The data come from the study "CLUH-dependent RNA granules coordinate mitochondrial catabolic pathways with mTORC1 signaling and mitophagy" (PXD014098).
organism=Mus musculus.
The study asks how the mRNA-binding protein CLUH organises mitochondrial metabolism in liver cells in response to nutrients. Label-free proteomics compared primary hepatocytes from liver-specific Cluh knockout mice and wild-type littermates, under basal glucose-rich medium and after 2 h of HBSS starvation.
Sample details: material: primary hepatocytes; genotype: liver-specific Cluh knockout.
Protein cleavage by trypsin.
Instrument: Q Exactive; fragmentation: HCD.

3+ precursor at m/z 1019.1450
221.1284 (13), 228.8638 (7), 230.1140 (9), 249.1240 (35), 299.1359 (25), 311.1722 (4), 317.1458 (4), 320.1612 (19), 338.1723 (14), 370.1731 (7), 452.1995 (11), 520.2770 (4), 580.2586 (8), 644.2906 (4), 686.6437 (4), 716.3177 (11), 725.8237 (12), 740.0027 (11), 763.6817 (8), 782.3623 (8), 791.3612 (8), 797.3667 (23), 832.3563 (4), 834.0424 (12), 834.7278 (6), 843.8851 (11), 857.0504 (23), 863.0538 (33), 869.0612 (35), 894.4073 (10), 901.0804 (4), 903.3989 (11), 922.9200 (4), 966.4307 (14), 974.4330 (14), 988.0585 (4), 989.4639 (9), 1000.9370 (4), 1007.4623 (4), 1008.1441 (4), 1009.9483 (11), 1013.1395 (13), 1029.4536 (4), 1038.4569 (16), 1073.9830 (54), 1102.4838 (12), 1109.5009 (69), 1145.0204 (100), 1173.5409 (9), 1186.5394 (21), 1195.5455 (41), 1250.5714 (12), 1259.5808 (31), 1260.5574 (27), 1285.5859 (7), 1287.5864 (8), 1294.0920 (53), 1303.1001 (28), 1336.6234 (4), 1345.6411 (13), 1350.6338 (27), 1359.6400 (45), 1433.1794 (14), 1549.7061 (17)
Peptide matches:
1) RAMANC(+57.02)QAAQGQYVHTGSSGAAATQSLFTA, 0.99
Modifications: carbamidomethylation on C6; Theoretical neutral mass: 3054.4036 Da; Error: +3.1 ppm; Intensity explained: 74%; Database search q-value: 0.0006; From protein: Fructose-bisphosphate aldolase B (Aldob, Q91Y97); Residues: 331-360; Species: Mus musculus; Residues whose order the peaks leave open: R1-Q7, T29-A30
Peaks accounted for:
221.1284 13 int(FT-CO)
228.8638 7 ?
230.1140 9 int(TQ)
249.1240 35 int(FT)
299.1359 25 int(TQS-H2O)
311.1722 4 ?
317.1458 4 int(TQS)
320.1612 19 y3-H2O
338.1723 14 y3
370.1731 7 ?
452.1995 11 b8^2
520.2770 4 y5-H2O
580.2586 8 b11^2
644.2906 4 b12^2
686.6437 4 ?
716.3177 11 ?
725.8237 12 b13^2
740.0027 11 ?
763.6817 8 ?
782.3623 8 ?
791.3612 8 ?
797.3667 23 ?
832.3563 4 b7
834.0424 12 ?
834.7278 6 ?
843.8851 11 b15^2
857.0504 23 ?
863.0538 33 ?
869.0612 35 ?
894.4073 10 b16^2
901.0804 4 ?
903.3989 11 b8
922.9200 4 b17^2
966.4307 14 b18^2
974.4330 14 b9
988.0585 4 ?
989.4639 9 ?
1000.9370 4 b19-H2O^2
1007.4623 4 ?
1008.1441 4 ?
1009.9483 11 b19^2
1013.1395 13 parent-H2O^3
1029.4536 4 b20-H2O^2
1038.4569 16 b20^2
1073.9830 54 b21^2
1102.4838 12 b10
1109.5009 69 b22^2
1145.0204 100 b23^2
1173.5409 9 ?
1186.5394 21 b24-H2O^2
1195.5455 41 b24^2
1250.5714 12 b25-H2O^2
1259.5808 31 b25^2
1260.5574 27 ?
1285.5859 7 ?
1287.5864 8 b12
1294.0920 53 b26-H2O^2
1303.1001 28 b26^2
1336.6234 4 ?
1345.6411 13 ?
1350.6338 27 b27-H2O^2
1359.6400 45 b27^2
1433.1794 14 b28^2
1549.7061 17 b14